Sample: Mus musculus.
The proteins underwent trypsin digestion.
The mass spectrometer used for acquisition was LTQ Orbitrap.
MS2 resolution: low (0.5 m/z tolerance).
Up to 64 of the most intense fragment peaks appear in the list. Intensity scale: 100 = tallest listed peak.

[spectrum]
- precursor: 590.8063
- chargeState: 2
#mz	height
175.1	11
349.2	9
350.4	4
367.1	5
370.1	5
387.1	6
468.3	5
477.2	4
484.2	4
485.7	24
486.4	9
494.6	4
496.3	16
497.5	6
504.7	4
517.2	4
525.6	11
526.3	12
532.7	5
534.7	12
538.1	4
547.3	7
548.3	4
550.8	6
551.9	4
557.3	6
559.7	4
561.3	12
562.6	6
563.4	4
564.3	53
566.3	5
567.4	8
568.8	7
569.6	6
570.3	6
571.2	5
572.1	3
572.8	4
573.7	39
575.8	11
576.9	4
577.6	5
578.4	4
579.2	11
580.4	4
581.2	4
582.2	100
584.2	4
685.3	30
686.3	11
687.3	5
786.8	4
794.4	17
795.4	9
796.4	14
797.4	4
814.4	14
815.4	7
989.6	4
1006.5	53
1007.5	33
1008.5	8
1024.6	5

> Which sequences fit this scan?
LPREPSNPDR - almost certain, 99%

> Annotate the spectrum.
175.1 is y1, 349.2 is b3-H2O, 367.1 is b3, 370.1 is y3-NH3, 387.1 is y3, 468.3 is a4, 484.2 is y4-NH3, 485.7 is y8^2, 496.3 is b4, 534.7 is y9^2, 570.3 is y5-H2O, 582.2 is prec-H2O^2, 685.3 is y6, 686.3 is y6 13C, 794.4 is b7, 795.4 is b7 13C, 796.4 is y7-H2O, 814.4 is y7, 815.4 is y7 13C, 989.6 is b9-NH3, 1006.5 is b9, 1007.5 is b9 13C

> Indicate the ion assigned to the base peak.
The signal at m/z 582.2 corresponds to prec-H2O^2, namely the whole peptide after loss of water.

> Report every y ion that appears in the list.
y1, y3, y6, y7, y8 and y9.

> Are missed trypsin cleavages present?
1 altogether: after R3.